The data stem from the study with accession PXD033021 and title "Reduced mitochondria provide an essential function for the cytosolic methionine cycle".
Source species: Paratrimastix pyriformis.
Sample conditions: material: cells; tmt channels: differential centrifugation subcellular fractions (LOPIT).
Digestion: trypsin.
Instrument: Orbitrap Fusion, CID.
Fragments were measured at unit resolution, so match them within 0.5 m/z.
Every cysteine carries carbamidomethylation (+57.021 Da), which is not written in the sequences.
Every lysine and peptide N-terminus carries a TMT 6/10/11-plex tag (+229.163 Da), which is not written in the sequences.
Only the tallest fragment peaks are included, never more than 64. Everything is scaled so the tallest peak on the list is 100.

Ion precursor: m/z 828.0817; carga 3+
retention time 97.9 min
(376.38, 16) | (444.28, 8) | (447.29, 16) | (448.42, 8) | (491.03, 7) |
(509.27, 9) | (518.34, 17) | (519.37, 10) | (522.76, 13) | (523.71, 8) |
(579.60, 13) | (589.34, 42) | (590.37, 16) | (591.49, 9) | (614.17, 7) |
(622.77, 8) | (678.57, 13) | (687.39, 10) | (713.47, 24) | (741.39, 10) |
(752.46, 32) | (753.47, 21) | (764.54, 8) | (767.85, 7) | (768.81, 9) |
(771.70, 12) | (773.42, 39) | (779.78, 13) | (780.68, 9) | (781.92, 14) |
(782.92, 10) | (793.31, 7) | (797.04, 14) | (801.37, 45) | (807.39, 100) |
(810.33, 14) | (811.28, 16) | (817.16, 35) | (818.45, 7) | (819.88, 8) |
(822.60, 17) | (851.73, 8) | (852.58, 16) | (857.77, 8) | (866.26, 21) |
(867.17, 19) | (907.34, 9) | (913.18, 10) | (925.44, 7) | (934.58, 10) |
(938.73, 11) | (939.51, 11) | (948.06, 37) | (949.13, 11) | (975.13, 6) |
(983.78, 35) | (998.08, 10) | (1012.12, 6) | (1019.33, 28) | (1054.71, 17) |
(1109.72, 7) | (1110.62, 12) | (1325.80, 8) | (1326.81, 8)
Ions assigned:
- 376.38: y1 +K
- 447.29: y2 +A
- 518.34: y3 +A
- 589.34: y4 +A
- 752.46: y5 +Y
- 1109.72: y8 +GNW
- 1325.80: y10 +SE
- 817.16: y13++ +GHL
- 444.28: b2 +VD
- 907.34: b6
- 522.76: b7++ +H
- 622.77: b9++ +LS
- 687.39: b10++ +E
- 866.26: b13++ +GNW
- 590.37: y4 13C
- 1326.81: y10 13C
Assignment: VDQM(ox)MGHLSEGNWYAAAK
Assignment confidence: 50%
Lower-ranked matches: VDQMM(ox)GHLSEGNWYAAAK - 45%
These differ only in where the modification sits.
Protein match: dihydropyrimidine dehydrogenase (NADP(+)) (PAPYR_2780, A0ABQ8UP25); Location: 96-113; Measured neutral mass: 2481.223 Da